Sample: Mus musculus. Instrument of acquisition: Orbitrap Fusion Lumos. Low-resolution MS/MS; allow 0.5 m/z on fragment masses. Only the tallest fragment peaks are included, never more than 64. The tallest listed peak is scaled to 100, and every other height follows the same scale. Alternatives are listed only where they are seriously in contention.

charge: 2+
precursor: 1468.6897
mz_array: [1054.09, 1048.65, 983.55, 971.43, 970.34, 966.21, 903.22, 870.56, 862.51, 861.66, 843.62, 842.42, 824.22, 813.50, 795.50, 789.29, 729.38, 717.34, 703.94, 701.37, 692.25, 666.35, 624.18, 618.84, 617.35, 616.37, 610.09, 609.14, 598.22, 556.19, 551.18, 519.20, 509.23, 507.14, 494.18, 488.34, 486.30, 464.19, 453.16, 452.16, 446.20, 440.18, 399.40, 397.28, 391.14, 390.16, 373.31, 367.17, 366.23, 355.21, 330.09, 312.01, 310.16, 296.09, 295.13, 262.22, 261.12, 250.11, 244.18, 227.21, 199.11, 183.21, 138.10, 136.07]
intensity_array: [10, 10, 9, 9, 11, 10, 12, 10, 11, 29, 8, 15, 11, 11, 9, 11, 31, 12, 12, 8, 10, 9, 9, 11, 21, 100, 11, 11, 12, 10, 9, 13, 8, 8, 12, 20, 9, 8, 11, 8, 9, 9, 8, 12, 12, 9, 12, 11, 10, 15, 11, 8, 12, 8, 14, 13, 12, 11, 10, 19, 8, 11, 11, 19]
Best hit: no peptide assigned